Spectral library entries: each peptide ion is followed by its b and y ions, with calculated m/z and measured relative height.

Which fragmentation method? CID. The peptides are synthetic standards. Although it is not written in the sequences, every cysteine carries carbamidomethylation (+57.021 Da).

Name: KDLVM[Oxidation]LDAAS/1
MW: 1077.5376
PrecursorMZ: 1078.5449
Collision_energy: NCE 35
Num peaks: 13
357.213 1 b3
363.151 1 y4
456.282 3 b4
476.235 1 y5
603.317 3 b5
623.271 2 y6
716.401 11 b6
722.339 1 y7
831.428 29 b7
835.423 1 y8
902.465 30 b8
950.450 1 y9
973.502 100 b9

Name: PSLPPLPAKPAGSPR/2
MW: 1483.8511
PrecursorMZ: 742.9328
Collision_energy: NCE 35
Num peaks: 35
272.172 1 y2
298.176 1 b3
359.204 1 y3
392.227 1 y8++
395.229 1 b4
416.225 1 y4
440.754 1 y9++
451.279 1 b9++
487.262 1 y5
492.282 1 b5
497.296 2 y10++
535.324 1 b11++
545.822 2 y11++
584.315 6 y6
594.348 100 y12++
605.366 6 b6
607.351 1 b13++
650.890 9 y13++
694.406 2 y14++
702.419 1 b7
712.410 2 y7
773.456 1 b8
783.447 1 y8
880.500 18 y9
901.551 1 b9
993.584 1 y10
998.603 1 b10
1069.641 1 b11
1090.637 8 y11
1126.662 1 b12
1187.690 6 y12
1213.694 1 b13
1300.774 1 y13
1310.747 1 b14
1387.806 1 y14

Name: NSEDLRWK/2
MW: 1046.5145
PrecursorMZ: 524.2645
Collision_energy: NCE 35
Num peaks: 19
147.113 1 y1
202.082 22 b2
301.692 4 y4++
331.125 15 b3
333.192 18 y2
358.172 1 b6++
359.206 6 y5++
423.727 28 y6++
446.152 25 b4
451.212 6 b7++
467.243 100 y7++
489.293 35 y3
559.236 2 b5
602.377 72 y4
715.337 27 b6
717.404 77 y5
846.447 55 y6
901.416 26 b7
933.479 6 y7

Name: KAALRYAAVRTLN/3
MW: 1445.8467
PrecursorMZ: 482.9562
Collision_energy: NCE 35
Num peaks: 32
133.061 1 y1
200.139 1 b2
246.145 1 y2
252.150 1 y4++
270.684 1 b5++
271.176 1 b3
301.685 1 y5++
337.203 1 y6++
347.193 1 y3
352.216 1 b6++
372.722 1 y7++
384.261 1 b4
387.735 1 b7++
423.253 1 b8++
454.253 1 y8++
503.294 2 y4
532.304 2 y9++
540.362 1 b5
550.838 1 b10++
588.846 7 y10++
601.362 1 b11++
602.362 3 y5
624.365 40 y11++
657.904 2 b12++
659.883 100 y12++
673.399 5 y6
703.425 1 b6
744.436 1 y7
774.462 1 b7
845.499 1 b8
907.500 1 y8
944.568 1 b9